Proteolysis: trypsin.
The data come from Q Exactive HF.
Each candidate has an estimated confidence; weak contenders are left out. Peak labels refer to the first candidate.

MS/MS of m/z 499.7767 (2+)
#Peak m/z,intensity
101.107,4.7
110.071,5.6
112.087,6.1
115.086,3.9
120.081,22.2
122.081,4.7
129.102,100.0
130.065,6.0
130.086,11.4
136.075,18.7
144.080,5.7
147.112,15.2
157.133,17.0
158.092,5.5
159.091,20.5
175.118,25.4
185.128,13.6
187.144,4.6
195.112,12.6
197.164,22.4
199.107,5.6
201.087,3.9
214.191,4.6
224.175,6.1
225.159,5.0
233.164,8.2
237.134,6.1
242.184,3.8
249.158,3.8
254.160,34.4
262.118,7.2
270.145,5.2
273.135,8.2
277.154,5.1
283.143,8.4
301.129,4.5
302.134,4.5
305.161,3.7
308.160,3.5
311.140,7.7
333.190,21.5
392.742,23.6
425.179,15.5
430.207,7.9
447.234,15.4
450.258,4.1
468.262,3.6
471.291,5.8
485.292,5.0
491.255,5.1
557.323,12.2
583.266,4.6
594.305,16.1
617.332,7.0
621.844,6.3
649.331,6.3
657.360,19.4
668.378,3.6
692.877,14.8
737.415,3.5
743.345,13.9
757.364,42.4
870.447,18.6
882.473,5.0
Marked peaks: y1 = 147.112, y2 = 333.190, y3 = 447.234, y4 = 594.305, y5 = 757.364, y6 = 870.447, b2 = 242.184, y1-H2O = 129.102, y1-NH3 = 130.086, y3-NH3 = 430.207, b2-H2O = 224.175, b2-NH3 = 225.159, b5-NH3 = 649.331, a1 = 101.107, a2 = 214.191, internal YFN = 425.179, immonium F = 120.081, immonium Y = 136.075, immonium W = 159.091
Match: KIYFNWK - 99%
PTMs: none | Molecular formula: C51H71N11O10 | Monoisotopic mass: 997.5385 Da | Precursor mass error: +0.3 ppm | Explained intensity: 48% | Bonds covered: 6 of 6 | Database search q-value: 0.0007 | Precursor neutral mass: 997.539 Da